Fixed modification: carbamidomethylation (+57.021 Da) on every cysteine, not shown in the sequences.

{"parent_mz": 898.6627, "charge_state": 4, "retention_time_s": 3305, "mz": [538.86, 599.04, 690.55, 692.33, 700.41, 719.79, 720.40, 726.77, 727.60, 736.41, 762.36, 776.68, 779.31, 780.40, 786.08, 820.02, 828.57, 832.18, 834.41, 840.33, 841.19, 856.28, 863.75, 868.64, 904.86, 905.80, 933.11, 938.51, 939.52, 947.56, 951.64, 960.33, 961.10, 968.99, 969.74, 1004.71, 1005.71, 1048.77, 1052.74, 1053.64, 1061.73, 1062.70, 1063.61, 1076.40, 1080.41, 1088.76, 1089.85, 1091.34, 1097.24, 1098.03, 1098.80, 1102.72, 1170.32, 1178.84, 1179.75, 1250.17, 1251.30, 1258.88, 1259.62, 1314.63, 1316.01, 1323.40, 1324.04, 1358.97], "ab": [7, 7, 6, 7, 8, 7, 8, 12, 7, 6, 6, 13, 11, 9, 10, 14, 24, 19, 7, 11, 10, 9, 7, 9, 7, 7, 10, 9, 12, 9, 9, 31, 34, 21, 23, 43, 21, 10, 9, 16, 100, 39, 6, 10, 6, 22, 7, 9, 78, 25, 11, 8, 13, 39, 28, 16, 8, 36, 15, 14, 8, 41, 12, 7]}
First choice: CCKTDNPAECYANAQEQLNQHIKETQDVVK
How sure: 99%
Lower-ranked matches: none in contention
Modified residues: only the fixed ones | Chemical formula: C147H235N45O54S3 | Calculated monoisotopic mass: 3590.6188 Da | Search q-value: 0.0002 | Protein: Albumin (ALB, P19121) | Species: Gallus gallus | Precursor neutral mass: 3590.622 Da | Order not shown by the fragments: T4-N6, E16-Q17, N19-Q20, H21-I22, K23-K30
Explained peaks: 599.04 -> y10++, 719.79 -> y12++ +NQ, 776.68 -> y13++ +L, 904.86 -> y15++ +EQ, 968.99 -> y16++ +Q, 1004.71 -> y17++ +A, 1061.73 -> y18++ +N, 1097.24 -> y19++ +A, 1178.84 -> y20++ +Y, 1258.88 -> y21++ +C, 1323.40 -> y22++ +E, 1358.97 -> y23++ +A, 1048.77 -> y27+++, 1091.34 -> y28+++ +K, 779.31 -> b6, 947.56 -> b8 +PA, 1076.40 -> b9 +E, 538.86 -> b9++, 700.41 -> b11++ +CY, 828.57 -> b14++ +ANA, 1324.04 -> b22++, 762.36 -> b6-NH3

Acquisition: Organism(s): Gallus gallus. The sample: material: spermatozoa. The peptides result from digestion with trypsin. MS used: LTQ Orbitrap Velos. Fragment m/z values are accurate only to about 0.5.